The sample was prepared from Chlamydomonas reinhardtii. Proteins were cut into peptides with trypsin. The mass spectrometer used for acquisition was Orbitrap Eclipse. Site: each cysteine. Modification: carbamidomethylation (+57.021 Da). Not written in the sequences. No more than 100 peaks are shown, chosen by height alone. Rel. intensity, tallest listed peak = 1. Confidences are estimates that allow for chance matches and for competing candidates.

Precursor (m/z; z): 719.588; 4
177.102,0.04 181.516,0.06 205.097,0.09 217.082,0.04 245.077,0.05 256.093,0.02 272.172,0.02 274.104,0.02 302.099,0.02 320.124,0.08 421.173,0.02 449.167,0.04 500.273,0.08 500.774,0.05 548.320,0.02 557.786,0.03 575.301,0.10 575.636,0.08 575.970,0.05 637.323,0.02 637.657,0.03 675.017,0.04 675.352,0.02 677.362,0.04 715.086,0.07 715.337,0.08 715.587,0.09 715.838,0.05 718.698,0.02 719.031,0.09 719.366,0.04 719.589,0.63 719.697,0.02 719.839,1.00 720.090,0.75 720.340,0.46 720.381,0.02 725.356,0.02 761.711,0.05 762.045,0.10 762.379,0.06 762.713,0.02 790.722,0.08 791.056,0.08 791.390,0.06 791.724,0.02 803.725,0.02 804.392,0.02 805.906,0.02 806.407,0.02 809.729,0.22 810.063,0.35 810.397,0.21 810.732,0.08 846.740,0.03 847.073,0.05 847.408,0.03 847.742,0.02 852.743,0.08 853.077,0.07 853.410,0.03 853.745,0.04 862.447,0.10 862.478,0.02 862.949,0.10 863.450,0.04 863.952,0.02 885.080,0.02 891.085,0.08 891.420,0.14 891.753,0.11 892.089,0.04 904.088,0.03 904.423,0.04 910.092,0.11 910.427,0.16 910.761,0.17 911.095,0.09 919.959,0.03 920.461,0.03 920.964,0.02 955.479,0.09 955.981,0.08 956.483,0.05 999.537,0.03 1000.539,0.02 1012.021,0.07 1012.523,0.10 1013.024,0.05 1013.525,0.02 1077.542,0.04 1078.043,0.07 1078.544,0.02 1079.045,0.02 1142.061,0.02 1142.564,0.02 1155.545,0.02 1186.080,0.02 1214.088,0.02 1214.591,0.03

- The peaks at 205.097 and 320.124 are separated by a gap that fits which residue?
  For a gap of 115.027, the match is aspartate (D), with residue mass 115.027.

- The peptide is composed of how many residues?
  25 residues.

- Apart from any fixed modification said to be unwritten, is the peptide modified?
  No, nothing to report.

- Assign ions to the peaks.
  272.172 -> y2 | 548.320 -> y4 | 677.362 -> y5 | 862.478 -> y7 | 999.537 -> y8 | 500.273 -> y8(2+) | 557.786 -> y9(2+) | 805.906 -> y13(2+) | 862.447 -> y14(2+) | 575.301 -> y14(3+) | 919.959 -> y15(2+) | 955.479 -> y16(2+) | 637.323 -> y16(3+) | 1012.021 -> y17(2+) | 675.017 -> y17(3+) | 1077.542 -> y18(2+) | 1142.061 -> y19(2+) | 761.711 -> y19(3+) | 790.722 -> y20(3+) | 1214.088 -> y21(2+) | 809.729 -> y21(3+) | 852.743 -> y22(3+) | 891.085 -> y23(3+) | 910.092 -> y24(3+) | 205.097 -> b2 | 320.124 -> b3 | 449.167 -> b4 | 177.102 -> a2 | 421.173 -> a4 | 715.086 -> precursor-H2O(4+) | 715.337 -> precursor-NH3(4+) | 719.589 -> precursor(4+) | 217.082 -> internal-SE | 245.077 -> internal-DE | 256.093 -> internal-EGS-H2O | 274.104 -> internal-EGS | 302.099 -> internal-GDE | 500.774 -> y8(2+) isotope | 575.636 -> y14(3+) isotope | 575.970 -> y14(3+) 2nd isotope | 637.657 -> y16(3+) isotope | 675.352 -> y17(3+) isotope | 715.587 -> precursor-NH3(4+) isotope | 715.838 -> precursor-NH3(4+) 2nd isotope | 719.839 -> precursor(4+) isotope | 720.090 -> precursor(4+) 2nd isotope | 720.340 -> precursor(4+) 3rd isotope | 762.045 -> y19(3+) isotope | 762.379 -> y19(3+) 2nd isotope | 762.713 -> y19(3+) 3rd isotope | 791.056 -> y20(3+) isotope | 791.390 -> y20(3+) 2nd isotope | 791.724 -> y20(3+) 3rd isotope | 806.407 -> y13(2+) isotope | 810.063 -> y21(3+) isotope | 810.397 -> y21(3+) 2nd isotope | 810.732 -> y21(3+) 3rd isotope | 853.077 -> y22(3+) isotope | 853.410 -> y22(3+) 2nd isotope | 853.745 -> y22(3+) 3rd isotope | 862.949 -> y14(2+) isotope | 863.450 -> y14(2+) 2nd isotope | 863.952 -> y14(2+) 3rd isotope | 891.420 -> y23(3+) isotope | 891.753 -> y23(3+) 2nd isotope | 892.089 -> y23(3+) 3rd isotope | 910.427 -> y24(3+) isotope | 910.761 -> y24(3+) 2nd isotope | 911.095 -> y24(3+) 3rd isotope | 920.461 -> y15(2+) isotope | 920.964 -> y15(2+) 2nd isotope | 955.981 -> y16(2+) isotope | 956.483 -> y16(2+) 2nd isotope | 1000.539 -> y8 isotope | 1012.523 -> y17(2+) isotope | 1013.024 -> y17(2+) 2nd isotope | 1013.525 -> y17(2+) 3rd isotope | 1078.043 -> y18(2+) isotope | 1078.544 -> y18(2+) 2nd isotope | 1079.045 -> y18(2+) 3rd isotope | 1142.564 -> y19(2+) isotope | 1214.591 -> y21(2+) isotope

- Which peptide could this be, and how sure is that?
  1. FGDEGSEMLADIRPNEDHGKEYIPR, probability 99%

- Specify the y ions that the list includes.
  y2, y4, y5, y7, y8, y9, y13, y14, y15, y16, y17, y18, y19, y20, y21, y22, y23 and y24.

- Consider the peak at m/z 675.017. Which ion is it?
  The annotation at m/z 675.017 is y17(3+), which stands for the last 17 residues (LADIRPNEDHGKEYIPR), charge 3+.

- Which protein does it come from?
  Dynein, 70 kDa intermediate chain, flagellar outer arm (ODA6, P27766), residues 20 to 44 (other genes whose proteins hold it: 1).